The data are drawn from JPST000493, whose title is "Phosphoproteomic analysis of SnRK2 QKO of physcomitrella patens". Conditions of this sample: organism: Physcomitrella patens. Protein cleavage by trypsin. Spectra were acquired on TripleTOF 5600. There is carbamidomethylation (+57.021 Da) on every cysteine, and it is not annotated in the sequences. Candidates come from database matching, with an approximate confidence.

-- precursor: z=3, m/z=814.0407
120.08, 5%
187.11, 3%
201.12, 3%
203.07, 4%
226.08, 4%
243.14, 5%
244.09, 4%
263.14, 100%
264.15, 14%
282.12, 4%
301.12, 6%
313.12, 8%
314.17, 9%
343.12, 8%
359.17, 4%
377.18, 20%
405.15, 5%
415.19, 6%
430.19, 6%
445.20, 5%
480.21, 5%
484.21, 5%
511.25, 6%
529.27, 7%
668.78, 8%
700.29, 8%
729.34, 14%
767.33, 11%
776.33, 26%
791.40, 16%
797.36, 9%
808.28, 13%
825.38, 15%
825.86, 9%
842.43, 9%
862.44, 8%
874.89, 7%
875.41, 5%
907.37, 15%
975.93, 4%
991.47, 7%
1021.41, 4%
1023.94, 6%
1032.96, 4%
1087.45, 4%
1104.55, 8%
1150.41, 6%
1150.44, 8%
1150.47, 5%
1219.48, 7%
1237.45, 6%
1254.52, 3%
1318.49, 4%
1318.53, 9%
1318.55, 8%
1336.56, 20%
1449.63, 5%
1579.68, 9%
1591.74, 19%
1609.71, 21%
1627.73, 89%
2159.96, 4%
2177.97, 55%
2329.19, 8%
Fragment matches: 120.08 imm F; 203.07 int(DS); 243.14 int(IE); 263.14 y2; 282.12 b3; 314.17 int(IEA); 359.17 y3-H2O; 377.18 y3; 430.19 int(VNES); 668.78 b12++; 791.40 y7; 808.28 b7; 825.38 b15++; 862.44 y8; 874.89 b16++; 907.37 b8; 975.93 b18++; 991.47 y9; 1021.41 b9; 1023.94 b19-NH3++; 1104.55 y10; 1150.44 b10; 1219.48 b11-H2O; 1237.45 b11; 1318.53 b12-H2O; 1336.56 b12; 1449.63 b13; 2159.96 b20-H2O; 2177.97 b20
Assignment: GHSYSEM[+15.9949]VNESVIEAVDSLNPF (near certain, 98%)
Mods: oxidation on M7
Mass error: +4.2 ppm
Explained intensity: 52%
Backbone bonds with an ion: 14 of 21
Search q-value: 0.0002
Termini: one end was not made by the enzyme
Order not shown by the fragments: G1-S3, Y4-M7, D17-S18, P21-F22